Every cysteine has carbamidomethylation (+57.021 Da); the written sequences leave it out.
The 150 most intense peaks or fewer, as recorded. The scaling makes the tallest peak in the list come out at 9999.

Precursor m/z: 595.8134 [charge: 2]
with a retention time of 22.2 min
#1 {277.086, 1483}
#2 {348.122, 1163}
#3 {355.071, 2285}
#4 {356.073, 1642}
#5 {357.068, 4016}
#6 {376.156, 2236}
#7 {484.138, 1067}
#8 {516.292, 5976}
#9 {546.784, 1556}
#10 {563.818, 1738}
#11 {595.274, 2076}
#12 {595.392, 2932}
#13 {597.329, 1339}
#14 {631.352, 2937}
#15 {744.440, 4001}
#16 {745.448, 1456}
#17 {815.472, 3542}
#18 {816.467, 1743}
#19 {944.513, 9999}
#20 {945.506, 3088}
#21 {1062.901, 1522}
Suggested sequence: VM(+15.99)EALNAASLR - 90%
Modifications: oxidation on M2; Chemical formula: C49H87N15O17S; Error: -0.2 ppm; Backbone bonds with an ion: 4 of 10; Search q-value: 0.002; Residues whose order the peaks leave open: V1-M2, N6-R11
Peak labels: y9 944.513; y7 744.440; y8 815.472; y6 631.352; b3 376.156; parent-CH4SO++ 563.818; internal M(+15.99)E 277.086; y7 isotope 745.448; internal M(+15.99)EA 348.122

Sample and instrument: Species sampled: Escherichia coli. Small bacterial membrane proteins (MgrB, SafA, AcrZ) were made in a cell-free transcription-translation system with lipid sponge droplets, and their function was tested. The FLAG-tagged proteins were used as bait in in vitro co-immunoprecipitations with detergent-solubilized E. coli membranes from the matching knockout strains, or with purified PhoQ, and the bound proteins were identified by shotgun proteomics. Sample conditions: extract: anti-FLAG magnetic bead pull-down. Digestion: trypsin. Recorded on Orbitrap Exploris 480.